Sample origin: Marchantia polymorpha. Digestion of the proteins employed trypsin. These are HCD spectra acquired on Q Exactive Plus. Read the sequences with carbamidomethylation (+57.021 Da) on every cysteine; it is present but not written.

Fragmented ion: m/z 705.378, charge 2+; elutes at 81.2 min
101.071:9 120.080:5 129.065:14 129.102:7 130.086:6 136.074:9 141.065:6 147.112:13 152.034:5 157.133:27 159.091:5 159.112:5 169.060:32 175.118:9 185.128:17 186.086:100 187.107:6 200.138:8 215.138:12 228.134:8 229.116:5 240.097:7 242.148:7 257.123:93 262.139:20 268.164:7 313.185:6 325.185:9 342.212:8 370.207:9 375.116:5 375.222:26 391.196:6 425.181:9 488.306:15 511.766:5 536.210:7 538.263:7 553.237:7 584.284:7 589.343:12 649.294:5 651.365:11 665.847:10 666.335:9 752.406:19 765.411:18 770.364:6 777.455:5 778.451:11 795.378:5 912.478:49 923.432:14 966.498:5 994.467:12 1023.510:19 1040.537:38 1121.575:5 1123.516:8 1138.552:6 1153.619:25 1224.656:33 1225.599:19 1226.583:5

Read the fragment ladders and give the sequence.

The neutral mass of the precursor (m/z 705.378, 2+) is 1408.741 Da.

y-ion ladder, read starting at the C-terminus, from H2O plus a proton (19.018):
y1 147.112: +128.094 = K
y2 262.139: +115.027 = D
y3 375.222: +113.083 = L/I
y4 488.306: +113.084 = L/I
y5 651.365: +163.059 = Y
y6 765.411: +114.046 = N
y7 912.478: +147.067 = F
y8 1040.537: +128.059 = Q
y9 1153.619: +113.082 = L/I
y10 1224.656: +71.037 = A
Step from the last y ion to MH+: 185.09 = a mass that would fit A + N, or G + Q

b series, N-terminal end first, starting from the mass of a proton (1.007):
b2 186.086: +185.079 = a mass that would fit A + N, or G + Q
b3 257.123: +71.037 = A
b4 370.207: +113.084 = L/I

These steps get as far as [185.079]ALQFNYLLDK, leaving the gaps open. Read L as L or I.

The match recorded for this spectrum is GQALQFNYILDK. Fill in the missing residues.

GQ accounts for the 185.079 gap (calc. 185.080).
Calculated mass 1408.735 Da; observed 1408.741 Da.

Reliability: 99%
Ions assigned: 101.071: imm Q; 120.080: imm F; 129.102: y1-H2O; 130.086: y1-NH3; 136.074: imm Y; 147.112: y1; 169.060: b2-NH3; 186.086: b2; 229.116: internal LD; 240.097: b3-NH3; 242.148: internal LQ; 257.123: b3; 262.139: y2; 313.185: internal QAL; 342.212: a4; 370.207: b4; 375.222: y3; 391.196: internal NYI; 425.181: internal FNY; 488.306: y4; 511.766: y8-H2O 2+; 538.263: internal FNYI; 553.237: internal QFNY; 651.365: y5; 765.411: y6; 912.478: y7; 1023.510: y8-NH3; 1040.537: y8; 1153.619: y9; 1224.656: y10
Likely interfering peptide: ALSGDDVYGPFLR/2 at m/z 705.36, with 175.118: y1; 185.128: b2; 589.343: y5; 752.406: y6; 966.498: y8; 1138.552: y10